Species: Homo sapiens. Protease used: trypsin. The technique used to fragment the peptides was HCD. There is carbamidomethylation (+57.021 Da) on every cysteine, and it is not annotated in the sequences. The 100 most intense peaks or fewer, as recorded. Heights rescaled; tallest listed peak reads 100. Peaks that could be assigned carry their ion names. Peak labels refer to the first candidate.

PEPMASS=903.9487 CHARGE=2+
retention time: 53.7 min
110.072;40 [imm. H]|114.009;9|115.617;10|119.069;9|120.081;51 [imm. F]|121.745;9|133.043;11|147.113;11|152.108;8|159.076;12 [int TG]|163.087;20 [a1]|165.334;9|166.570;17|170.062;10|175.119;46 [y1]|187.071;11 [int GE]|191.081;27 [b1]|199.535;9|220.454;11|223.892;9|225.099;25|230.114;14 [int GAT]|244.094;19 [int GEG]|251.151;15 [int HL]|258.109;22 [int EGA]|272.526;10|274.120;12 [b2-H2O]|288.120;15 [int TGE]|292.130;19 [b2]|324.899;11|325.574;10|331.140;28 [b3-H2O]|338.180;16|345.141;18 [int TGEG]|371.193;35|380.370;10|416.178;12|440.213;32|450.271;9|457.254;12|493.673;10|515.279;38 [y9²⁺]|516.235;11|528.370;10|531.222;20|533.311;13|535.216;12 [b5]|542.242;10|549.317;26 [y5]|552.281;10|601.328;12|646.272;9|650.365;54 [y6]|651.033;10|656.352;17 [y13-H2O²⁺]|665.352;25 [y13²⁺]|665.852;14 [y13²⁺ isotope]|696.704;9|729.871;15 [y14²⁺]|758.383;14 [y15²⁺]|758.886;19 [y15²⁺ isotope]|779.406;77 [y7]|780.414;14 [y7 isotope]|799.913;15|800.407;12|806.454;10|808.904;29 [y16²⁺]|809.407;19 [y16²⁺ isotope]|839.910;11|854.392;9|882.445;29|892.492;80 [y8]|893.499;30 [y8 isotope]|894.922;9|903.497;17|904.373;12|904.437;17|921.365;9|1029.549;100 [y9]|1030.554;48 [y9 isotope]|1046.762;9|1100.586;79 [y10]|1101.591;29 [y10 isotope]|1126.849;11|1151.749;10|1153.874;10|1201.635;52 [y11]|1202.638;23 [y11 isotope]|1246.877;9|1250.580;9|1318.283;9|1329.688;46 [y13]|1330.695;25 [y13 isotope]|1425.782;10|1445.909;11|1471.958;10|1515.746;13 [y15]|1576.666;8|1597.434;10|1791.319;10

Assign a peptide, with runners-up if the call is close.
[+43.0058]-FTGEGATAHLETGGFIR - 0.99

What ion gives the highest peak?
m/z 1029.549 is y9: the last 9 residues (HLETGGFIR), charge 1+.

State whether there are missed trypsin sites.
None were missed.

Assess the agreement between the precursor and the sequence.
The calculated value is m/z 903.9421, and the resulting error is +7.3 ppm.